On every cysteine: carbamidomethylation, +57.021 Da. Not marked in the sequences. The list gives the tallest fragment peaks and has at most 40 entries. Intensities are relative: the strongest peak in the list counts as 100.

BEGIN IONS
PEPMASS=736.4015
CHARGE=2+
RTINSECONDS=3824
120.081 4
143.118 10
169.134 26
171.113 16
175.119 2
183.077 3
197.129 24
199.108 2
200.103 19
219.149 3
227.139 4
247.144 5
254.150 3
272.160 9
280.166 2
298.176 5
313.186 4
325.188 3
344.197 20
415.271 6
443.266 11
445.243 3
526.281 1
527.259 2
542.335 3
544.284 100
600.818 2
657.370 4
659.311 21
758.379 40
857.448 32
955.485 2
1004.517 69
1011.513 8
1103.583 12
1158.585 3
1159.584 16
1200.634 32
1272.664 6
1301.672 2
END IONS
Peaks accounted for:
- 175.119: y1 +R
- 544.284: y5
- 659.311: y6 +D
- 758.379: y7 +V
- 857.448: y8 +V
- 1004.517: y9 +F
- 1103.583: y10 +V
- 1200.634: y11 +P
- 600.818: y11++
- 1301.672: y12 +T
- 171.113: b2 +GI
- 272.160: b3 +T
- 527.259: y5-NH3
- 254.150: b3-H2O
- 143.118: a2
- 169.134: PV-CO internal
- 197.129: PV internal
- 199.108: TP internal
- 219.149: VF-CO internal
- 247.144: VF internal
- 280.166: TPV-H2O internal
- 298.176: TPV internal
- 344.197: PVF internal
- 443.266: PVFV internal
- 445.243: TPVF internal
- 542.335: PVFVV internal
- 120.081: immonium F
Leading candidate: GITPVFVVDPTNGR 99%
PTMs: none
Matched intensity: 85%
Source protein: Mannose-1-phosphate guanyltransferase (SMACR_08304, A0A8S8ZQ17)
Taxon: Sordaria macrospora

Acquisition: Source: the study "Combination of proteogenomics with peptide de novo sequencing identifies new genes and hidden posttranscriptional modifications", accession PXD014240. Sample organism: Sordaria macrospora. Proteolysis was carried out with trypsin.